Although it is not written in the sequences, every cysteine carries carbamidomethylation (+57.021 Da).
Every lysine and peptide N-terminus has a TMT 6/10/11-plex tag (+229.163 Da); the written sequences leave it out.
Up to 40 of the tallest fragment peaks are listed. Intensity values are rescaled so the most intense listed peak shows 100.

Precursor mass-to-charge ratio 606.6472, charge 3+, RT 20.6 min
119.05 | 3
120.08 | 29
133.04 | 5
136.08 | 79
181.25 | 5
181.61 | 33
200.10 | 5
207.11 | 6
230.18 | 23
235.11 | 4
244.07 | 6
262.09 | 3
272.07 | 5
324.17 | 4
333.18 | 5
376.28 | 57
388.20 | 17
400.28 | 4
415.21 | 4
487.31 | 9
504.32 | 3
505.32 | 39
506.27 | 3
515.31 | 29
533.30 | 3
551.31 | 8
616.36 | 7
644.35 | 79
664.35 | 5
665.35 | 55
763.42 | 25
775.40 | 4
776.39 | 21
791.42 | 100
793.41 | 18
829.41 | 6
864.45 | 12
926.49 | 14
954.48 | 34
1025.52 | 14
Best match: GIDEFYAQCEK (confidence 0.99)
Calculated monoisotopic mass: 1816.9071 Da
Error: +6.9 ppm
Intensity explained: 86%
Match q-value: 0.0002
Source protein: Tryptophan synthase alpha chain (trpA, Q8X7B5)
Position in protein: 110-120
Species: Escherichia coli
Residues whose order the peaks leave open: G1-I2
Labelled peaks: 120.08 imm(F), 133.04 imm(C(cam)), 136.08 imm(Y), 200.10 AQ internal, 207.11 YA-CO internal, 235.11 YA internal, 324.17 y3-H2O++, 333.18 y3++, 376.28 y1+, 388.20 y4-H2O++, 400.28 b2+, 487.31 a3+, 505.32 y2+, 515.31 b3+, 616.36 a4+, 644.35 b4+, 665.35 y3+, 763.42 a5+, 775.40 y4-H2O+, 776.39 y4-NH3+, 791.42 b5+, 793.41 y4+, 864.45 y5+, 926.49 a6+, 954.48 b6+, 1025.52 b7+

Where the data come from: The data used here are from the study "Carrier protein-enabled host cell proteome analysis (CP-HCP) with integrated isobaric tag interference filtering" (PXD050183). Material from Escherichia coli was analysed. Sample conditions: strain: DH5-alpha; material: cell lysate digest; medium: LB broth. Enzymatic digestion was performed using trypsin. The measurements used Orbitrap Fusion as the mass spectrometer and HCD for fragmentation.